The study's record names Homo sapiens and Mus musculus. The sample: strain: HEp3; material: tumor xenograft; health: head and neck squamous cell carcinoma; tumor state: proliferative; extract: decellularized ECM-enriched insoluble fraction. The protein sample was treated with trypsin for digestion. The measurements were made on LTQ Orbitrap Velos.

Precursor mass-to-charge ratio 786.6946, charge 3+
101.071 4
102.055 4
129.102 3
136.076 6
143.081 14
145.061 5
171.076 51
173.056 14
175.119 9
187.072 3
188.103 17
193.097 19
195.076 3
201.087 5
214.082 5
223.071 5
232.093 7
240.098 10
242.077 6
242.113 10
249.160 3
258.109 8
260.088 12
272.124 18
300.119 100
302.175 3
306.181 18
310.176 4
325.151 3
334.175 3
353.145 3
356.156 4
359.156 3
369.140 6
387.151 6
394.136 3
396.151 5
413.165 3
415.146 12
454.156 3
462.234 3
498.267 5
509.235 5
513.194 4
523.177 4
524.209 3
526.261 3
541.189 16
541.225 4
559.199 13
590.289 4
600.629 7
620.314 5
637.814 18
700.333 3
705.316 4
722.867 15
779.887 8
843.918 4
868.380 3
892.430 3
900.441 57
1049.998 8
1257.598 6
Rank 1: DGSP(ox)GEP(ox)GANGLP(ox)GAAGERGAP(ox)GFR (35%)
Matched peaks:
101.071 4 ?
102.055 4 immonium E
129.102 3 ?
136.076 6 ?
143.081 14 ?
145.061 5 a(2)
171.076 51 ?
173.056 14 b(2)
175.119 9 y(1)
187.072 3 ?
188.103 17 ?
193.097 19 ?
195.076 3 ?
201.087 5 ?
214.082 5 ?
223.071 5 ?
232.093 7 a(3)
240.098 10 internal-GSP(ox)-18
242.077 6 b(3)-18
242.113 10 internal-P(ox)GA
249.160 3 ?
258.109 8 internal-GSP(ox)
260.088 12 b(3)
272.124 18 ?
300.119 100 internal-P(ox)GE
302.175 3 ?
306.181 18 ?
310.176 4 ?
325.151 3 ?
334.175 3 ?
353.145 3 ?
356.156 4 internal-P(ox)GAN
359.156 3 ?
369.140 6 ?
387.151 6 internal-SP(ox)GE
394.136 3 ?
396.151 5 ?
413.165 3 internal-P(ox)GEP(ox)
415.146 12 ?
454.156 3 ?
462.234 3 ?
498.267 5 ?
509.235 5 ?
513.194 4 ?
523.177 4 ?
524.209 3 ?
526.261 3 internal-P(ox)GANGL
541.189 16 b(6)-18
541.225 4 internal-P(ox)GEP(ox)GA
559.199 13 b(6)
590.289 4 ?
600.629 7 ?
620.314 5 y(6)
637.814 18 y(13)^2
700.333 3 y(22)^3
705.316 4 ?
722.867 15 y(15)^2
779.887 8 y(16)^2
843.918 4 y(18)^2
868.380 3 ?
892.430 3 ?
900.441 57 y(19)^2
1049.998 8 y(22)^2
1257.598 6 y(13)-17